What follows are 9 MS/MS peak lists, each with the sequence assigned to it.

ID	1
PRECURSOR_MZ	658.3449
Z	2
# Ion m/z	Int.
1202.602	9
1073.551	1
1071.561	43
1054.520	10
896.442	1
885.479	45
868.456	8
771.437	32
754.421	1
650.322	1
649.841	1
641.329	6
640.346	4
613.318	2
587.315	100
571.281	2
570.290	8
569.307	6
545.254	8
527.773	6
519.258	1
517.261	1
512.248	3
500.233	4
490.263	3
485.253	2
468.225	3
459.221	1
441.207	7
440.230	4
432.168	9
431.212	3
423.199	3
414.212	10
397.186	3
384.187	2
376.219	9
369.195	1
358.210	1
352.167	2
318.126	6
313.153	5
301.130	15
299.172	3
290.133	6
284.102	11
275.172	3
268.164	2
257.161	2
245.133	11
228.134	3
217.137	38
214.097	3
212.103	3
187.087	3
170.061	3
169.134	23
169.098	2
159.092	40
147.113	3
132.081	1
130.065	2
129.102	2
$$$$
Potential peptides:
#1 IMWNLAPNTQK | 99%
Assignments: y1 (147.113) | y2 (275.172) | y3 (376.219) | y4 (490.263) | y5 (587.315) | y7 (771.437) | y8 (885.479) | y9 (1071.561) | y10 (1202.602) | b2 (245.133) | b3 (431.212) | b4 (545.254) | y1-H2O (129.102) | y2-H2O (257.161) | y3-H2O (358.210) | y5-H2O (569.307) | y5-NH3 (570.290) | y6-H2O (640.346) | y6-NH3 (641.329) | y8-NH3 (868.456) | y9-NH3++ (527.773) | a2 (217.137) | a4 (517.261) | int(AP) (169.098) | int(PN) (212.103) | int(NL) (228.134) | int(MW-CO) (290.133) | int(NLA) (299.172) | int(WN) (301.130) | int(PNT) (313.153) | int(MW) (318.126) | int(APNT) (384.187) | int(WNL) (414.212) | int(MWN) (432.168) | int(PNTQ) (441.207) | int(WNLA) (485.253) | imm. W (159.092)

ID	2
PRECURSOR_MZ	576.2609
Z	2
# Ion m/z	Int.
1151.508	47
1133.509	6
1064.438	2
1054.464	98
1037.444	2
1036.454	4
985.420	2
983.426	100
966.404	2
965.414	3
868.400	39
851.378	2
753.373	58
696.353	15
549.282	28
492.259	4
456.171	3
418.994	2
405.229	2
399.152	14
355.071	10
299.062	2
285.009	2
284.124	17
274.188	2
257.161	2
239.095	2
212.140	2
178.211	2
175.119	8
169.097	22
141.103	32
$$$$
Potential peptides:
#1 PADDGFGSMVR | 99%
Assignments: y1 (175.119) | y2 (274.188) | y3 (405.229) | y4 (492.259) | y5 (549.282) | y6 (696.353) | y7 (753.373) | y8 (868.400) | y9 (983.426) | y10 (1054.464) | b2 (169.097) | b3 (284.124) | b4 (399.152) | b5 (456.171) | y2-NH3 (257.161) | y8-NH3 (851.378) | y9-H2O (965.414) | y9-NH3 (966.404) | y10-H2O (1036.454) | y10-NH3 (1037.444) | a2 (141.103)

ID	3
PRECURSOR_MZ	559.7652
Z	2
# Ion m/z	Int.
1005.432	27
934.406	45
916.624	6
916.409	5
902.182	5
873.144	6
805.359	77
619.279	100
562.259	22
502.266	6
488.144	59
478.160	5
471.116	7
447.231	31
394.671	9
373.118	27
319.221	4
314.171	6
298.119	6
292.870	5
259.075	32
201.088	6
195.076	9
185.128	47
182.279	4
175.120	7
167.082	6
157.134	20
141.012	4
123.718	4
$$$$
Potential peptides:
#1 IAEWGN(+0.98)GNTR | 99%
Assignments: y1 (175.120) | y4 (447.231) | y5 (562.259) | y6 (619.279) | y7 (805.359) | y8 (934.406) | y9 (1005.432) | b2 (185.128) | b3 (314.171) | y7-NH3++ (394.671) | a2 (157.134) | int(AE) (201.088)

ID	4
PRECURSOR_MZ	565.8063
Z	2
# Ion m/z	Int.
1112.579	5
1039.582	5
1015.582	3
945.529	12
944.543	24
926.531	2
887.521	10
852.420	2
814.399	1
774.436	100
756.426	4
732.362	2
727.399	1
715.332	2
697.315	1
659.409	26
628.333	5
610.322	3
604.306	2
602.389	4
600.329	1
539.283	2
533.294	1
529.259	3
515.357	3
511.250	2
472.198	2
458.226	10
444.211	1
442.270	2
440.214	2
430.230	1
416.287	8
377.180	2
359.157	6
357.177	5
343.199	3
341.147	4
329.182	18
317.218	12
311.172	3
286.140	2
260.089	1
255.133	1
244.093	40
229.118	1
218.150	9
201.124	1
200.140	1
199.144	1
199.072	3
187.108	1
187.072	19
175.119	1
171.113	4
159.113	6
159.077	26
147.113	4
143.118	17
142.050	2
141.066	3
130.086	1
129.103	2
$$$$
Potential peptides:
#1 N(+0.98)AGIDGSVVVAK | 99%
Assignments: y1 (147.113) | y2 (218.150) | y3 (317.218) | y4 (416.287) | y5 (515.357) | y6 (602.389) | y7 (659.409) | y8 (774.436) | y9 (887.521) | y10 (944.543) | y11 (1015.582) | b2 (187.072) | b3 (244.093) | b4 (357.177) | b8 (715.332) | b9 (814.399) | y1-H2O (129.103) | y1-NH3 (130.086) | y2-H2O (200.140) | y2-NH3 (201.124) | y8-H2O (756.426) | y10-H2O (926.531) | b8-H2O (697.315) | a2 (159.077) | a4 (329.182) | int(GI-CO) (143.118) | int(SV-CO) (159.113) | int(GI) (171.113) | int(SV) (187.108) | int(VV) (199.144) | int(ID) (229.118) | int(DGS) (260.089) | int(GID) (286.140) | int(GSVV) (343.199) | int(DGSV) (359.157)

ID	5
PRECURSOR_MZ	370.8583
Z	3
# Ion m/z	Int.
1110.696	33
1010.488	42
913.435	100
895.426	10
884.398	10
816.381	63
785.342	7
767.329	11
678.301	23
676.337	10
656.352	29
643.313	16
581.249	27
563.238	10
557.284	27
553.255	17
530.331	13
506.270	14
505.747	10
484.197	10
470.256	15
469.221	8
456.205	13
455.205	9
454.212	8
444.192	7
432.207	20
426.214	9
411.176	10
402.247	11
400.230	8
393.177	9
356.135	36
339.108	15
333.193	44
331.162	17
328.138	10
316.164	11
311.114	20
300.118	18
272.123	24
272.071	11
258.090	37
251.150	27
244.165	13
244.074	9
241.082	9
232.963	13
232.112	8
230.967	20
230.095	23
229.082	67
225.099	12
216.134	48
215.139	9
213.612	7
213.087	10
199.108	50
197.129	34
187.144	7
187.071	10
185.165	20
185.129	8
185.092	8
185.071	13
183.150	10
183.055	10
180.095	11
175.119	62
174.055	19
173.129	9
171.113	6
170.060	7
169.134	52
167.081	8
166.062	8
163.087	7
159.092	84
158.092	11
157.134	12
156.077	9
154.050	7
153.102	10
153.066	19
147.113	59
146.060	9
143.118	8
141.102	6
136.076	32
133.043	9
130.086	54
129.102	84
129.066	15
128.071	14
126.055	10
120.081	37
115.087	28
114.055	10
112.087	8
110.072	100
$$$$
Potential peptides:
#1 VPPC(+57.02)VSHWK as its M+1 isotope | 99%
Assignments: y1 (147.113) | y2 (333.193) | y3 (470.256) | y4 (557.284) | y5 (656.352) | y6 (816.381) | y7 (913.435) | y8 (1010.488) | y8++ (505.747) | b2 (197.129) | b4 (454.212) | y1-H2O (129.102) | y1-NH3 (130.086) | y2-NH3 (316.164) | y7-H2O (895.426) | a2 (169.134) | a4 (426.214) | int(SHW) (411.176) | int(PC(+57.02)VS) (444.192) | int(C(+57.02)VSH) (484.197) | int(PC(+57.02)VSH) (581.249) | int(PPC(+57.02)VSH) (678.301) | int(PC(+57.02)VSHW) (767.329) | imm. H (110.072) | imm. C(cam) (133.043) | imm. W (159.092)

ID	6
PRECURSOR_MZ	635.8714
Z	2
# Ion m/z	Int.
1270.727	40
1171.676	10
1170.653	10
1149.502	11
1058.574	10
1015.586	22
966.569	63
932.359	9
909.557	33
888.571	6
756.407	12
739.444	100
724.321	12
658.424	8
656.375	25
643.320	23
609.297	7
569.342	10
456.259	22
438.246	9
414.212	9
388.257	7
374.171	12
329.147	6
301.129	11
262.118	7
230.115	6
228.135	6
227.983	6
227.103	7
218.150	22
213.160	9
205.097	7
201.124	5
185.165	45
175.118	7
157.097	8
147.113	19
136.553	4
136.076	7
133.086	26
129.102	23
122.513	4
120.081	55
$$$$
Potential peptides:
#1 VGFGGIGIIHTAK as its M+1 isotope | 99%
Assignments: y1 (147.113) | y2 (218.150) | y4 (456.259) | y5 (569.342) | y7 (739.444) | y9 (909.557) | y10 (966.569) | y12 (1170.653) | b2 (157.097) | y2-NH3 (201.124) | y4-H2O (438.246) | a2 (129.102) | int(GF) (205.097) | int(GGI) (228.135) | int(GFG) (262.118) | imm. F (120.081)

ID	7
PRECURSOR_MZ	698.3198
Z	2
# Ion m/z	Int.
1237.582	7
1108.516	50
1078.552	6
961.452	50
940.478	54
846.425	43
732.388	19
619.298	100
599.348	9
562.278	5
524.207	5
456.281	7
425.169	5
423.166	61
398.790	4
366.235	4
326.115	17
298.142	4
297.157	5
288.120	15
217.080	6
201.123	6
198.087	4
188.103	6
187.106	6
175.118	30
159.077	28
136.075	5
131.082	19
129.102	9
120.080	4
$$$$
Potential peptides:
#1 SAEFN(+0.98)NIGMQQR | 99%
Assignments: y1 (175.118) | y4 (562.278) | y5 (619.298) | y6 (732.388) | y7 (846.425) | y8 (961.452) | y9 (1108.516) | b2 (159.077) | b3 (288.120) | a2 (131.082) | imm. F (120.080)

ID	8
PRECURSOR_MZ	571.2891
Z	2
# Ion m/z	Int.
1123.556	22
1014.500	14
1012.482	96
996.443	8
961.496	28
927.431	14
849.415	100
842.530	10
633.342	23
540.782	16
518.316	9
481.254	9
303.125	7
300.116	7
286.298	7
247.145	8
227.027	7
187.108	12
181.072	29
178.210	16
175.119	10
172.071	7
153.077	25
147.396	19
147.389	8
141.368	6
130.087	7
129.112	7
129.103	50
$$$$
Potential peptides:
#1 KYTDDVMLR as its M+1 isotope | 99%
Assignments: y1 (175.119) | y4 (518.316) | y5 (633.342) | y7 (849.415) | y8 (1012.482)

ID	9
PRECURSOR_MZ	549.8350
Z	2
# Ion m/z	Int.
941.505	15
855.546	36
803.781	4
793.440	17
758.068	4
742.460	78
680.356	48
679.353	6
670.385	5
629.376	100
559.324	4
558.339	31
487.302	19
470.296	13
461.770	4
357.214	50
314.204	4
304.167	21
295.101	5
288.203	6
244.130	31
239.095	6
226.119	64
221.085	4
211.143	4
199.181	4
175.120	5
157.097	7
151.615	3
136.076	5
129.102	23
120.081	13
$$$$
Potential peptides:
#1 (+43.01)-TVLIAALQAR | 90%
Assignments: y1 (175.120) | y4 (487.302) | y5 (558.339) | y6 (629.376) | y7 (742.460) | y8 (855.546) | b2 (244.130) | b3 (357.214) | b4 (470.296) | b2-H2O (226.119)

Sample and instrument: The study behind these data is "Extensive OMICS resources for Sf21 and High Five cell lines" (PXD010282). Organisms in this study: Spodoptera frugiperda and Trichoplusia ni. Proteins were digested with trypsin. These are deconvoluted peaks, so an ion of higher charge, the precursor included, can appear at its 1+ m/z.